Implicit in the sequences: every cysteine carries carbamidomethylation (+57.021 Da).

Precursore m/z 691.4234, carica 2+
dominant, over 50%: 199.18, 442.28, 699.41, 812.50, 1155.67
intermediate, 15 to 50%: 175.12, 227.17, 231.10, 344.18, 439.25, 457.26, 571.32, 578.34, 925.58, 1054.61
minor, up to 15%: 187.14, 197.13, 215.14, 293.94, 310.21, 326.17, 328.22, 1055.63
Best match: ILTEILKEPGIR
Reliability: 99%
PTMs: none; Molecular formula: C63H112N16O18; Calculated monoisotopic mass: 1380.8341 Da; Precursor error: -1.3 ppm; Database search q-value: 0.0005; Observed mass: 1380.832 Da; Residues whose order the peaks leave open: P9-I11
Annotated peaks:
| m/z | ion |
|---|---|
| 175.12 | y1 |
| 187.14 | int(LT-CO) |
| 197.13 | int(LT-H2O) |
| 199.18 | a2 |
| 215.14 | int(LT) |
| 227.17 | b2 |
| 231.10 | int(TE) |
| 310.21 | b3-H2O |
| 326.17 | int(LTE-H2O) |
| 328.22 | b3 |
| 344.18 | int(LTE) |
| 439.25 | b4-H2O |
| 442.28 | y4 |
| 457.26 | b4 |
| 571.32 | y5 |
| 578.34 | y10²⁺ |
| 699.41 | y6 |
| 812.50 | y7 |
| 925.58 | y8 |
| 1054.61 | y9 |
| 1155.67 | y10 |

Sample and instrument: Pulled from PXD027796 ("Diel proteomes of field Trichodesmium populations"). The sample: organism: Trichodesmium; material: colonies of mixed morphology; setting: open ocean surface, subtropical Atlantic; extract: SDS protein extract, tryptic digest. Proteolytic enzyme: trypsin. MS instrument: Q Exactive HF.